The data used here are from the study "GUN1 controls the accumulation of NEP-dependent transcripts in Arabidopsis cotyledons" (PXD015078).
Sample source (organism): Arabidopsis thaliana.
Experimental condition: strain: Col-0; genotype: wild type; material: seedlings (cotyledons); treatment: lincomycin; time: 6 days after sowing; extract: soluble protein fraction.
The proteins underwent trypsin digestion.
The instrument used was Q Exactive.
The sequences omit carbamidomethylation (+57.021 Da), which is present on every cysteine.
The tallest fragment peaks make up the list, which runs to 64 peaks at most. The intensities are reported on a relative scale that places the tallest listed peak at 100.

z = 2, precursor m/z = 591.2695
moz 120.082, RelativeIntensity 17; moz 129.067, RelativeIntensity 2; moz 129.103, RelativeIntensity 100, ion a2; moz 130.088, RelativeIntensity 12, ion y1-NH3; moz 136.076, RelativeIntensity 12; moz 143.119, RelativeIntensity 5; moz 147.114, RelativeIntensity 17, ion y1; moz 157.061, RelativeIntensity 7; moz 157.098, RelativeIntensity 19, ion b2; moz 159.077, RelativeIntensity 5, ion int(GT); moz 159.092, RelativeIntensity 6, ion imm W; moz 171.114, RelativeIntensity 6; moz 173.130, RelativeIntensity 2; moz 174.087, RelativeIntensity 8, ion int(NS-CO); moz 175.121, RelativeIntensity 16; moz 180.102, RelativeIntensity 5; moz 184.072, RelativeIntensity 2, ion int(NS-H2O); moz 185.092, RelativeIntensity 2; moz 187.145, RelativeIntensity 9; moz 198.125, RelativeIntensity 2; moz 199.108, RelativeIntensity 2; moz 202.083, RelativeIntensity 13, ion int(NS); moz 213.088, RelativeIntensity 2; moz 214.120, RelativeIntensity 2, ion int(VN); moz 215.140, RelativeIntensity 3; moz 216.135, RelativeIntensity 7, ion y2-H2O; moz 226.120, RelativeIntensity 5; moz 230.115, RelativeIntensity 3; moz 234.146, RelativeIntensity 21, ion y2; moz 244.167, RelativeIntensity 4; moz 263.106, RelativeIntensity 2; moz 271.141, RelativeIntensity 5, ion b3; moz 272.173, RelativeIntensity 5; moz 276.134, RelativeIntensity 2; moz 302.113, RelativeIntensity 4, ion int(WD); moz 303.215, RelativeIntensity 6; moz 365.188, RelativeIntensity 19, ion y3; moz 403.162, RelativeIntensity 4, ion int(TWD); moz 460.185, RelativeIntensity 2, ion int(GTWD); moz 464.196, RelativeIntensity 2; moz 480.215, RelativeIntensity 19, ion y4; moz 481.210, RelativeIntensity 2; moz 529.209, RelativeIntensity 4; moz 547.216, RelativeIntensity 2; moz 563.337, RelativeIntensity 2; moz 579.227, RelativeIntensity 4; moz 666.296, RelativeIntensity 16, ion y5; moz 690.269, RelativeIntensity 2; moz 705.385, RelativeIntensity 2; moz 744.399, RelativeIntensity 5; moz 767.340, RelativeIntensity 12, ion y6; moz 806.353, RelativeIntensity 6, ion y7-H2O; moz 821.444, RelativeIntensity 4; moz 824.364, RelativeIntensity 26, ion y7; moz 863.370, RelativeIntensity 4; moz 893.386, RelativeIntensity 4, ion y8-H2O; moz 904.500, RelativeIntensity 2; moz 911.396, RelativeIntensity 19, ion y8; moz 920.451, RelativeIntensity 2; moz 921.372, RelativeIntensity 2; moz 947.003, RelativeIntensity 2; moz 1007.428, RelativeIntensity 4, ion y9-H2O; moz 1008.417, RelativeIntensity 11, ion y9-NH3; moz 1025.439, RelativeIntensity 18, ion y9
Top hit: GVNSGTWDMSK - high, 99%
Chemical formula: C49H76N14O18S | Monoisotopic mass: 1180.5183 Da | Share of listed intensity explained: 70% | Bonds covered: 9 of 10 | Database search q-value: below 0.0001 | Precursor neutral mass: 1180.524 Da | Order not shown by the fragments: G1-V2